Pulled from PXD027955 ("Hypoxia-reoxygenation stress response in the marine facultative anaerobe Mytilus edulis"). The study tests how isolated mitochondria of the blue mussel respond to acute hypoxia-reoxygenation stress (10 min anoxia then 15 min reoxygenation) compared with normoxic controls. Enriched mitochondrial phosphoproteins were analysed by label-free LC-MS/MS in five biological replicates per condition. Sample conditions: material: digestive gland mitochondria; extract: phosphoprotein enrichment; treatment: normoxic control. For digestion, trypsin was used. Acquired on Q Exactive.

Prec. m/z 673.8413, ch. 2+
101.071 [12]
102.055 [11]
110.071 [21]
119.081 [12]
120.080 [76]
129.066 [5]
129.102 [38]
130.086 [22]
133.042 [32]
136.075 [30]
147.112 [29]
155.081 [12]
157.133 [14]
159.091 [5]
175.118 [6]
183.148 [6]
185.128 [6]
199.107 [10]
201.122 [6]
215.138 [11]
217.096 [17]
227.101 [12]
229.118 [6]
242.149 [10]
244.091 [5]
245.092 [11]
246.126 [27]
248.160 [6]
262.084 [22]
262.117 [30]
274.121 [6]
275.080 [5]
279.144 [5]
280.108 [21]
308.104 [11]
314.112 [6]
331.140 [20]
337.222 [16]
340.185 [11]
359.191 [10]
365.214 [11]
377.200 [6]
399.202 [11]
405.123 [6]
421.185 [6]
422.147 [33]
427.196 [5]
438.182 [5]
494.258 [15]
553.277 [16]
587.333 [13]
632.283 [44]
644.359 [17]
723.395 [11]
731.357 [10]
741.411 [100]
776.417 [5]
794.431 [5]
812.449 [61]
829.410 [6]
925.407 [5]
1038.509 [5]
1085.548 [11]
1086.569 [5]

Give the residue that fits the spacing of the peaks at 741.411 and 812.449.
The spacing comes out at 71.038. That corresponds to alanine (A), residue mass 71.037.

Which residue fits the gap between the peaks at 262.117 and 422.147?
The interval measures 160.030 and matches cysteine (C) with carbamidomethylation, residue mass 160.031.

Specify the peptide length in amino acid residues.
12 residues.

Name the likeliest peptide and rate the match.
{"FNC(+57.02)IAPGPIETK": "very strong, 99%"}

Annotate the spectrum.
- 741.41: y7
- 120.08: F immonium
- 812.45: y8
- 129.10: y1-H2O
- 422.15: b3
- 133.04: C(cam) immonium
- 262.12: b2
- 147.11: y1
- 246.13: internal C(+57.02)I-CO
- 130.09: y1-NH3
- 644.36: y6
- 494.26: internal PGPIE
- 157.13: internal IA-CO
- 587.33: y5
- 155.08: internal PG
- 245.09: b2-NH3
- 102.06: E immonium
- 365.21: internal PGPI
- 340.19: internal PIE
- 723.40: y7-H2O
- 359.19: y3-H2O
- 248.16: y2
- 377.20: y3
- 185.13: internal IA
- 405.12: b3-NH3
- 274.12: internal C(+57.02)I
- 794.43: y8-H2O
- 275.08: internal NC(+57.02)

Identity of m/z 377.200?
The identity of the m/z 377.200 peak is y3: the last 3 residues (ETK), charge 1+.

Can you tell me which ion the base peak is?
m/z 741.411 = y7; the last 7 residues (PGPIETK), charge 1+.

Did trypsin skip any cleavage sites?
Zero.

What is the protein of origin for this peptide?
DECR1 (MEDL_25847, A0A8S3S4K5), residues 236 to 247.